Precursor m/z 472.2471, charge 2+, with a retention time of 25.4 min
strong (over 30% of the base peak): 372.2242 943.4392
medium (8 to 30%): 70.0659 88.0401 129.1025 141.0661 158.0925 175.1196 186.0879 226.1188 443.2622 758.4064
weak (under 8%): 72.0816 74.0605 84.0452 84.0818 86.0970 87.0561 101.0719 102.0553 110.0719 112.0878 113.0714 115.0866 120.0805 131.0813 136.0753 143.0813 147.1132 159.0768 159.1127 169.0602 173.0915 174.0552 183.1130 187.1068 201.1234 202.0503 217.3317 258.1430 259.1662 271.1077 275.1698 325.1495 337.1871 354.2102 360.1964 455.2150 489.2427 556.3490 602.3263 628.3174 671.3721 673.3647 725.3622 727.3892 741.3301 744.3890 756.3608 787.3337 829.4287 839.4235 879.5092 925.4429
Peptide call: NASDLAPQK
Probability correct: 99%
Not ruled out: none found
Mods: none; Chemical formula: C39H66N12O15; Monoisotopic mass: 942.4771 Da; Error: +2.7 ppm; Matched intensity: 41%; Cleavages seen: 7 of 8; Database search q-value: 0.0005; From protein: Lysine-specific demethylase 4A (KDM4A, O75164); Location: 691-699; Species: Homo sapiens; Precursor neutral mass: 942.480 Da; Residues whose order the peaks leave open: N1-A2
Assigned peaks: [(70.07, "immonium P"), (84.05, "immonium Q-NH3"), (84.08, "immonium K-NH3"), (86.10, "immonium L/I"), (87.06, "a1"), (88.04, "immonium D"), (101.07, "immonium Q"), (129.10, "y1-H2O"), (147.11, "y1"), (158.09, "a2"), (169.06, "b2-NH3"), (186.09, "b2"), (258.14, "y2-NH3"), (275.17, "y2"), (372.22, "y3"), (443.26, "y4"), (556.35, "y5"), (671.37, "y6"), (758.41, "y7")]

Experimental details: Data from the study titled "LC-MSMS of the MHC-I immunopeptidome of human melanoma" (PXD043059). Sample organism: Homo sapiens. Experimental condition: extract: MHC class I immunoprecipitated peptides. Undigested sample; no protease applied. Analysis was carried out on orbitrap.